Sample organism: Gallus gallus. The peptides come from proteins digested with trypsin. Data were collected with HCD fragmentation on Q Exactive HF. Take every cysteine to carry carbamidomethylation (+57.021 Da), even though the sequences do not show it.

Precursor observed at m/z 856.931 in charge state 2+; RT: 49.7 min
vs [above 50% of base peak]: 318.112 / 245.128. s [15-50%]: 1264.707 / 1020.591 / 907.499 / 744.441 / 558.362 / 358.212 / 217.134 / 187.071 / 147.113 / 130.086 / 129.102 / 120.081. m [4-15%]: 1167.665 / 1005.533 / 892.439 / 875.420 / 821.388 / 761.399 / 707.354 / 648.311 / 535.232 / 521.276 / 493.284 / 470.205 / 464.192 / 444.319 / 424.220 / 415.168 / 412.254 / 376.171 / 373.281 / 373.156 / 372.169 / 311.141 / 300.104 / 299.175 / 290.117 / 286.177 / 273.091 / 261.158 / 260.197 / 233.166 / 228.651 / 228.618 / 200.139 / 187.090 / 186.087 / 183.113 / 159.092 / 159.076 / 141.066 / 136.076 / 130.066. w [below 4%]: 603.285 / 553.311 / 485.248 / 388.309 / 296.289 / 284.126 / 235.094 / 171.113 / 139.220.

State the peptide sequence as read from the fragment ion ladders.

For precursor m/z 856.931 and charge 2+: neutral mass 1711.847 Da.

The y series goes from the C-terminus, and its starting value is water plus a proton (19.018):
y1 147.113: +128.095 = K
y2 260.197: +113.084 = L/I
y3 373.281: +113.084 = L/I
y4 444.319: +71.038 = A
y5 558.362: +114.043 = N
y6 744.441: +186.079 = W
y7 907.499: +163.058 = Y
y8 1020.591: +113.092 = L/I
y9 1167.665: +147.074 = F
y10 1264.707: +97.042 = P
From: last y ion; to: whole peptide (MH+); difference: 448.15 = residues left unassigned

b fragments, read from the N-terminus, starting with one proton (1.007):
b(n) 187.071: +186.064 = maybe W, or A + D, or E + G; order not shown
b(n) 318.112: +131.041 = M

b 318.112 plus y 1264.707 differs from the neutral mass plus two protons by 131.04 = M

So far the sequence reads [186.064 Da]MMPFLYWNALLK, with masses in place of the unread parts. Leu and Ile weigh the same, so both are written L.

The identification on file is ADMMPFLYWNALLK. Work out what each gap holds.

The gap of 186.064 is AD, calculated 186.064.
Peptide mass: 1711.847 Da (calculated).

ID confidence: confident
Explained peaks: 120.081 [immonium F], 129.102 [y1-H2O], 130.086 [y1-NH3], 136.076 [immonium Y], 147.113 [y1], 159.076 [a2], 159.092 [immonium W], 186.087 [internal NA], 187.071 [b2], 217.134 [internal PF-CO], 233.166 [internal FL-CO], 245.128 [internal PF], 260.197 [y2], 261.158 [internal FL], 290.117 [a3], 300.104 [b3-H2O], 318.112 [b3], 358.212 [internal PFL], 372.169 [internal WNA], 373.281 [y3], 376.171 [internal MPF], 412.254 [internal NALL], 444.319 [y4], 464.192 [internal YWN], 485.248 [internal WNAL], 521.276 [internal PFLY], 535.232 [internal YWNA], 558.362 [y5], 707.354 [internal PFLYW], 744.441 [y6], 907.499 [y7], 1020.591 [y8], 1167.665 [y9], 1264.707 [y10]